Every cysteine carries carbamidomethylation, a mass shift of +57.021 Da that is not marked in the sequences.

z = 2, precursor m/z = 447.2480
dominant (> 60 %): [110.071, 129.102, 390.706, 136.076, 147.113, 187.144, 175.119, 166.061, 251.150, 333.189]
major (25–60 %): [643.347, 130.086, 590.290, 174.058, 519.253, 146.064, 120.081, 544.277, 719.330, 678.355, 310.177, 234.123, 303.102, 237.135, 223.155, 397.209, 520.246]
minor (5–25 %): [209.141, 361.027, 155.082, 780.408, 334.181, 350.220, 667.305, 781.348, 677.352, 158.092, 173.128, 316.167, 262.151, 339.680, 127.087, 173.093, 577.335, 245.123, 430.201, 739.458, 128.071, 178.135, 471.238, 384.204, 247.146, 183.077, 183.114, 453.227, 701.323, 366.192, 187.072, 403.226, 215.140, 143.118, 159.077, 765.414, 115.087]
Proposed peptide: IHVFSYK
Probability: 99%
Modified residues: none; Chemical formula: C44H64N10O10; Calculated mass: 892.4807 Da; Mass error: +0.8 ppm; Bonds covered: 6 of 6; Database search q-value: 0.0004; Protein: Endothelial lipase (LIPG, Q9Y5X9); Protein's organism: Homo sapiens; Precursor neutral mass: 892.481 Da
Identified fragments: 110.071 -> immonium H, 129.102 -> y1-H2O, 390.706 -> y6 2+, 136.076 -> immonium Y, 147.113 -> y1, 251.150 -> b2, 643.347 -> y5, 130.086 -> y1-NH3, 120.081 -> immonium F, 544.277 -> y4, 310.177 -> y2, 223.155 -> a2, 397.209 -> y3, 780.408 -> y6, 350.220 -> b3, 471.238 -> internal HVFS, 384.204 -> internal HVF

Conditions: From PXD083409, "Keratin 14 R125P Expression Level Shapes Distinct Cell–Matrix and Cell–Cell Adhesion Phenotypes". Species: Homo sapiens. Sample details: material: integrin adhesion complexes from keratinocytes; time: 72 h culture; extract: DTBP-crosslinked integrin adhesion complex isolation, in-gel trypsin digestion. Protease used: trypsin. Spectra were acquired on Q Exactive HF.